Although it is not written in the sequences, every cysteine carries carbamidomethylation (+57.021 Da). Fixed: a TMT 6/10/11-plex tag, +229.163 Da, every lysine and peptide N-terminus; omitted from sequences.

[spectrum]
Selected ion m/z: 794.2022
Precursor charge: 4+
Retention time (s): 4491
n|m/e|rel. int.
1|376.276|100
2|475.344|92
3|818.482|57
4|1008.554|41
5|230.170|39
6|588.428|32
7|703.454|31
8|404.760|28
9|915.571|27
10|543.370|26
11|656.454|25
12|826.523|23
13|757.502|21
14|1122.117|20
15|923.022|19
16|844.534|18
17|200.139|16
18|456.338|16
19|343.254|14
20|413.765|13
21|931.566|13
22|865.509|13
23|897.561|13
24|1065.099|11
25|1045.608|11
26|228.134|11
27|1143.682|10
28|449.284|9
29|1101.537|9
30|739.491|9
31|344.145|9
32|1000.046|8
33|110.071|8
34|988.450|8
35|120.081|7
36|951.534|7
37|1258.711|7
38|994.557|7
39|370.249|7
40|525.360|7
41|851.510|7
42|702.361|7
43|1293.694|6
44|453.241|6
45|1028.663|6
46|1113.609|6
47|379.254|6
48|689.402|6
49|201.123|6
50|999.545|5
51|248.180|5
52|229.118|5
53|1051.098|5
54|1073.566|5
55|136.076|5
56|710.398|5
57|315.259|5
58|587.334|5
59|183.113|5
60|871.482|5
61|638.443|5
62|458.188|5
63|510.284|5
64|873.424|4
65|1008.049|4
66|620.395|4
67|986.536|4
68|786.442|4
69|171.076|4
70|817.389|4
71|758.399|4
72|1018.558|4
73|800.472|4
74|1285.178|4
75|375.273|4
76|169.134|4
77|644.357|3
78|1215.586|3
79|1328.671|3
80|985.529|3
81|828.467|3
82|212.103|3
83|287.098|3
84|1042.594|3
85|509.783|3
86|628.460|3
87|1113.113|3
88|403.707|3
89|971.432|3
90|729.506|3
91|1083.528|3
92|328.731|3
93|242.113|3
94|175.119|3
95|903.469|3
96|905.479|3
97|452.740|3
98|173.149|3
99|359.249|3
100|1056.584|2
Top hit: LISLTSALDDNKDGNINIDDLVK 0.99
PTMs: only the fixed ones
Chemical formula: C130[13C]12H240N31[15N]3O46
Backbone bonds with an ion: 21 of 22
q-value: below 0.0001
Species: Mus musculus
Assignments:
m/z 376.276: y(1)+
m/z 475.344: y(2)+
m/z 588.428: y(3)+
m/z 703.454: y(4)+
m/z 818.482: y(5)+
m/z 931.566: y(6)+
m/z 1045.608: y(7)+
m/z 1073.566: y(15)++
m/z 343.254: b(1)+
m/z 456.338: b(2)+
m/z 543.370: b(3)+
m/z 656.454: b(4)+
m/z 757.502: b(5)+
m/z 844.534: b(6)+
m/z 915.571: b(7)+
m/z 1028.663: b(8)+
m/z 1143.682: b(9)+
m/z 1258.711: b(10)+
m/z 865.509: b(12)++
m/z 923.022: b(13)++
m/z 951.534: b(14)++
m/z 1008.554: b(15)++
m/z 1065.099: b(16)++
m/z 1122.117: b(17)++
m/z 1293.694: b(20)++
m/z 359.249: y(1)-NH3+
m/z 800.472: y(5)-H2O+
m/z 525.360: b(3)-H2O+
m/z 638.443: b(4)-H2O+
m/z 739.491: b(5)-H2O+
m/z 826.523: b(6)-H2O+
m/z 897.561: b(7)-H2O+
m/z 999.545: b(15)-H2O++
m/z 1000.046: b(15)-NH3++
m/z 1056.584: b(16)-NH3++
m/z 1113.113: b(17)-H2O++
m/z 1113.609: b(17)-NH3++
m/z 1285.178: b(20)-NH3++
m/z 315.259: a(1)+
m/z 628.460: a(4)+
m/z 729.506: a(5)+
m/z 183.113: int(IS-H2O)
m/z 200.139: int(NI-CO)
m/z 201.123: int(IS)
m/z 228.134: int(NI)
m/z 229.118: int(LD)
m/z 287.098: int(DGN)
m/z 344.145: int(LDD)
m/z 458.188: int(LDDN)
m/z 587.334: int(DNK)
m/z 644.357: int(NKDG)
m/z 702.361: int(DDNK)
m/z 230.170: intact tag

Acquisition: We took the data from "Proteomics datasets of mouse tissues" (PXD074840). The sample comes from Mus musculus. Sample details: strain: C57BL/6N; sex: male and female mixed in TMT set. The peptides come from proteins digested with trypsin. Spectra were acquired by HCD fragmentation; the instrument was Orbitrap Exploris 240.